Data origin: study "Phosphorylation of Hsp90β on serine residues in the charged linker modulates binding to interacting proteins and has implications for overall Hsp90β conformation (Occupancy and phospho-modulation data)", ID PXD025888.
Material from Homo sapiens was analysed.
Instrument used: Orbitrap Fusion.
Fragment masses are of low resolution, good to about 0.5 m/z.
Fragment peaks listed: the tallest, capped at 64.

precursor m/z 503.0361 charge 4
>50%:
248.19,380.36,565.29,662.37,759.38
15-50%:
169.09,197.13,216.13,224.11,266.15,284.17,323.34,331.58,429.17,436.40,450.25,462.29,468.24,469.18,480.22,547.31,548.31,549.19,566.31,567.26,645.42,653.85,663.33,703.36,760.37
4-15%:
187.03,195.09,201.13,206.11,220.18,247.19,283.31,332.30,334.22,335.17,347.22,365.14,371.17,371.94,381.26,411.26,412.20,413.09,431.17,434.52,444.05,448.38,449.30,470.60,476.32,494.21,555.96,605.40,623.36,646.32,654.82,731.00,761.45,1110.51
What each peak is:
| m/z | ion |
|---|---|
| 565.29 | y(5) |
| 759.38 | y(7) |
| 662.37 | y(6) |
| 380.36 | y(7)^2 |
| 760.37 | y(7) 13C |
| 468.24 | y(4) |
| 331.58 | y(6)^2 |
| 663.33 | y(6) 13C |
| 566.31 | y(5) 13C |
| 480.22 | b(4) |
| 266.15 | b(2) |
| 653.85 | y(12)^2 |
| 284.17 | y(2) |
| 703.36 | b(6) |
| 469.18 | y(4) 13C |
| 365.14 | b(3) |
| 347.22 | b(3)-H2O |
| 283.31 | y(5)^2 |
| 605.40 | y(11)^2 |
| 1110.51 | y(10) |
| 371.17 | y(3) |
| 448.38 | y(8)^2 |
| 555.96 | y(10)^2 |
Peptide matches:
1. K[Label:13C(6)15N(2)]EVDSK[Label:13C(6)15N(2)]PVSQK[Label:13C(6)15N(2)]PPPPSEK[Label:13C(6)15N(2)], probability 0.99
Modified residues: a heavy SILAC label on K1, a heavy SILAC label on K6, a heavy SILAC label on K11 and a heavy SILAC label on K18
Elemental formula: C63[13C]24H145N15[15N]8O29
Error: +0.3 ppm
Intensity explained: 54%
Backbone bonds with an ion: 13 of 17
Protein match: BAG family molecular chaperone regulator 3 (BAG3, O95817)
Neutral mass: 2008.115 Da